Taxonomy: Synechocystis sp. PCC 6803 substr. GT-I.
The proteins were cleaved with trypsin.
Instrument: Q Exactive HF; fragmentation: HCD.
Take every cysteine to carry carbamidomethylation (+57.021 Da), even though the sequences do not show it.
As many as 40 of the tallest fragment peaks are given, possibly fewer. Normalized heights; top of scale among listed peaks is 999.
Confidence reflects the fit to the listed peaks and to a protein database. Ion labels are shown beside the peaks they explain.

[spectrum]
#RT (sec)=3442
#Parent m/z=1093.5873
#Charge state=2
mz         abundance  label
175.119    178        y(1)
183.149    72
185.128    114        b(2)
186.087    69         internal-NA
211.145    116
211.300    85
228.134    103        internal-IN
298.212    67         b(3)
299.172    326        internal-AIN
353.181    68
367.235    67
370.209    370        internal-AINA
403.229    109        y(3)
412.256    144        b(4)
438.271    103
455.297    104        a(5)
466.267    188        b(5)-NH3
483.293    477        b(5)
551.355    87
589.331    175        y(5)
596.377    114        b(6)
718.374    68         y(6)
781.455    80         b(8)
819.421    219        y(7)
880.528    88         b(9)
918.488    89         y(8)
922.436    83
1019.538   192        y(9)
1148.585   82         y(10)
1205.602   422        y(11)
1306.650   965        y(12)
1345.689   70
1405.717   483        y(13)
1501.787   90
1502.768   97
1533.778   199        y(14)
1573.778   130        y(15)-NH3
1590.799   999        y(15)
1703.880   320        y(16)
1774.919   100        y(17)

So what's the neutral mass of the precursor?
The expression (m/z − 1.00728) × 2 evaluates to 2185.160 Da.

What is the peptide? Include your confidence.
LAINALGQVTGETVTESVLDR
Confidence: 99%

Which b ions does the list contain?
b2, b3, b4, b5, b6, b8 and b9.